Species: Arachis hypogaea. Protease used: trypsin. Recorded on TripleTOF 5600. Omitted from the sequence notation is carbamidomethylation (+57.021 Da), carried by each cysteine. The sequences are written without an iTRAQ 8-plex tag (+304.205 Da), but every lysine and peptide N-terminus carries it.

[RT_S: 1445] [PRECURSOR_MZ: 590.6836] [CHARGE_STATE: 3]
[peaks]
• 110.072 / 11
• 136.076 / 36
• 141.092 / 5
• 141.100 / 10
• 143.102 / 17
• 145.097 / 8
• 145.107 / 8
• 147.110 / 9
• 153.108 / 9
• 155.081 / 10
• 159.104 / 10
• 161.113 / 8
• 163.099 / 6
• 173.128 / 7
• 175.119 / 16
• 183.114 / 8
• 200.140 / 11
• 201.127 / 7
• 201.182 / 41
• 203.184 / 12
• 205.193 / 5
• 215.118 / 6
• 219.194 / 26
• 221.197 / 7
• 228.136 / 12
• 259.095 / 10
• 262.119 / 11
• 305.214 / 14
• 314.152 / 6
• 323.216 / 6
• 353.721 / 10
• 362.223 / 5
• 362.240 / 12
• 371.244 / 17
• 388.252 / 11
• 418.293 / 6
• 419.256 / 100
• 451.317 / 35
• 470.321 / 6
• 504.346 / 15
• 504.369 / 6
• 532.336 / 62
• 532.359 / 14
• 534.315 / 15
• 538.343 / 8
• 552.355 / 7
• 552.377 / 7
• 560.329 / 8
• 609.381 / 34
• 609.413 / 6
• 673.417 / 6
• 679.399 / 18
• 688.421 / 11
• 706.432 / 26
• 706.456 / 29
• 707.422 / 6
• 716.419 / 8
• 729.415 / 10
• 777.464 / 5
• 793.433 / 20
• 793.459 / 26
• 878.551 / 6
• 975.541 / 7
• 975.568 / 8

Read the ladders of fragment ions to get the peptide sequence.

A precursor at m/z 590.6836 with charge 3+ means a neutral mass of 1769.029 Da.

We read the y series from the C-terminus, starting from water plus a proton (19.018):
y1 451.317: +432.299 = K(+304.21)
y2 552.355: +101.038 = T
y3 609.381: +57.026 = G
y4 706.432: +97.051 = P
y5 777.464: +71.032 = A
Last y ion to MH+: 992.57 = residues not identified by this step

Starting from a proton (1.007), the b series reads from the N-terminus:
b1 419.256: +418.249 = N with the terminal +304.21
b2 532.336: +113.080 = L/I
b3 679.399: +147.063 = F
b4 793.459: +114.060 = N

Given the precursor mass, the b ion at 793.459 and the y ion at 777.464 break bonds that are 200.12 apart: possibly L/I + S, or T + V

These singly charged ions give only part of the sequence: NLFN[gap 200.12]APGTK. L = Leu or Ile.

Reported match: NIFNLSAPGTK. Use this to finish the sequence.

The gap of 200.12 is LS, calculated 200.116.
The peptide's calculated mass is 1769.030 Da.

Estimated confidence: confident, 99%
Peaks accounted for: b1 (419.256) | b2 (532.336) | y1 (451.317) | y3 (609.381) | y4 (706.432) | b4 (793.459) | b3 (679.399) | a2 (504.346) | y4-H2O (688.421) | y4 2+ (353.721) | b6-H2O (975.568) | y2 (552.355) | y5 (777.464)